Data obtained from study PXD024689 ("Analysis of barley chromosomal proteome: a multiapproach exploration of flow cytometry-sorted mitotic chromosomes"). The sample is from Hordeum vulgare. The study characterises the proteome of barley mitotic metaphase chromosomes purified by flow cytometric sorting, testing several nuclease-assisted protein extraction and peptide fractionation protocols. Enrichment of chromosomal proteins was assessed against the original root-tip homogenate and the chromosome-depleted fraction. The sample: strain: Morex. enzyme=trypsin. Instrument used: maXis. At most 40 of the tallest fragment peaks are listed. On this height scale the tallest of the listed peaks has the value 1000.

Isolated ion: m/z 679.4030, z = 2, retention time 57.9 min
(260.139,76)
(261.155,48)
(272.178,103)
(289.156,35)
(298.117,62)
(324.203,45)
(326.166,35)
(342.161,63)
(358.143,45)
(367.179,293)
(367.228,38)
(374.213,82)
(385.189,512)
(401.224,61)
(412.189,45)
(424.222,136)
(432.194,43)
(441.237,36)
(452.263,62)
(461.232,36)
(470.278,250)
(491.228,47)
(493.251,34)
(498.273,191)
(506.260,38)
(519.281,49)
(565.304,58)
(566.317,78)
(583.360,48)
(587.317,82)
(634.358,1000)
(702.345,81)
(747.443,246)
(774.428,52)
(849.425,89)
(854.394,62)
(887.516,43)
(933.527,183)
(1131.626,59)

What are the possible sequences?
1) LLPTWIPLYGGK (99%)

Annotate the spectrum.
261.155 [y3], 367.179 [internal PTW-H2O], 385.189 [internal PTW], 401.224 [internal TWI], 424.222 [y4], 498.273 [internal LPTW], 566.317 [y10^2], 634.358 [y6], 747.443 [y7], 933.527 [y8], 1131.626 [y10]